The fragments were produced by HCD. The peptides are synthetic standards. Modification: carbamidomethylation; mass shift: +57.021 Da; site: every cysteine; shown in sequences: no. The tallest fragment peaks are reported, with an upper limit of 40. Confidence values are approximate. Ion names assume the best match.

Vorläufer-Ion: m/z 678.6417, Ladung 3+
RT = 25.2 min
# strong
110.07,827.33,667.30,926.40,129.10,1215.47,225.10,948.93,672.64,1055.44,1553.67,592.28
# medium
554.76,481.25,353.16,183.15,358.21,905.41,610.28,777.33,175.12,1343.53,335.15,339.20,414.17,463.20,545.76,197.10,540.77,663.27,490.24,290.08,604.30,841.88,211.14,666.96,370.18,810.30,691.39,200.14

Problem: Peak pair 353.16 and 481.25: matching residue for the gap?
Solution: The spacing of 128.09 matches lysine (K), whose residue mass is 128.09.

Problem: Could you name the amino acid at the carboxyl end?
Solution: Arginine [R].

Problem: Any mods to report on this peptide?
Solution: None.

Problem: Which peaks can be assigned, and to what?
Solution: 110.07 -> imm H, 175.12 -> y1, 183.15 -> int(PL-CO), 197.10 -> a2, 200.14 -> int(AK), 211.14 -> int(PL), 225.10 -> b2, 290.08 -> int(CE), 335.15 -> y2, 339.20 -> int(PLQ), 353.16 -> b4, 414.17 -> y6^2, 463.20 -> y3, 481.25 -> b5, 490.24 -> b9^2, 545.76 -> b10-H2O^2, 554.76 -> b10^2, 604.30 -> b11^2, 610.28 -> y4, 663.27 -> y10-H2O^2, 667.30 -> y5, 672.64 -> parent-H2O^3, 691.39 -> b7, 777.33 -> y12^2, 810.30 -> y6-NH3, 827.33 -> y6, 841.88 -> b15-NH3^2, 905.41 -> y15^2, 926.40 -> y7, 948.93 -> y16^2, 1055.44 -> y8, 1215.47 -> y9, 1343.53 -> y10, 1553.67 -> y12

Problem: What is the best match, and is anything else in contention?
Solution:
#1 HSGAKPLQCEVCGFQCR (firm)

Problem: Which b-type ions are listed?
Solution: b2, b4, b5, b7, b9, b10 and b11.

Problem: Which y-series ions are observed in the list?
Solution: y1, y2, y3, y4, y5, y6, y7, y8, y9, y10, y12, y15 and y16.

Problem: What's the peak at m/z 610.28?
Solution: Peak at m/z 610.28, assigned y4: the last 4 residues (FQCR), charge 1+.

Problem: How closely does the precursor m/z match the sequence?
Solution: The calculated value is m/z 678.6416, and the resulting error is +0.1 ppm.